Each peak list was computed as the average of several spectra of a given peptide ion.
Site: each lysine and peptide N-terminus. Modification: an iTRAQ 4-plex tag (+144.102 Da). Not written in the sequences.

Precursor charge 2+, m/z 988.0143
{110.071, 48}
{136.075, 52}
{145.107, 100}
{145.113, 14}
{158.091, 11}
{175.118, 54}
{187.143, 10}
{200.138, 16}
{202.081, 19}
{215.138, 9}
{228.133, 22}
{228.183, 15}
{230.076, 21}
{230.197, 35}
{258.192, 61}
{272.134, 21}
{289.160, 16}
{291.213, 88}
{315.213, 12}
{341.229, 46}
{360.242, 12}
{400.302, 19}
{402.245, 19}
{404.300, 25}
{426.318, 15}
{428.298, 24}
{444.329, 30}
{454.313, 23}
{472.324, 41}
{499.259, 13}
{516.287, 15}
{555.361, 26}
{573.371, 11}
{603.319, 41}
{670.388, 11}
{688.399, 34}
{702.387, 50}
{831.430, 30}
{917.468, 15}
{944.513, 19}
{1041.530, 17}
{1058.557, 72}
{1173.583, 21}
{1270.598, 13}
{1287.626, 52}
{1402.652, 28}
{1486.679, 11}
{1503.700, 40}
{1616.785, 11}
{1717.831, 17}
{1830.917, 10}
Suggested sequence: LTITDNDNIEVSNLNR, 99%
Formula: C79[13C]3H139N24[15N]O31; Bonds covered: 15 of 15; Stretches of unproven order: none
Fragment assignments:
145.107: intact tag
158.091: y1-NH3
175.118: y1
187.143: TI-CO internal
200.138: NI-CO internal
202.081: SN internal
215.138: TI internal
228.133: NI internal
230.076: DN internal
230.197: a1
258.192: b1
272.134: y2-NH3
289.160: y2
341.229: b2-H2O
402.245: y3
444.329: a3
454.313: b3-H2O
472.324: b3
499.259: y4-NH3
516.287: y4
555.361: b4-H2O
573.371: b4
603.319: y5
670.388: b5-H2O
688.399: b5
702.387: y6
831.430: y7
917.468: b7
944.513: y8
1041.530: y9-NH3
1058.557: y9
1173.583: y10
1270.598: y11-NH3
1287.626: y11
1402.652: y12
1486.679: y13-NH3
1503.700: y13
1616.785: y14
1717.831: y15

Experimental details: Organism: Plasmodium falciparum. The fragmentation method was HCD.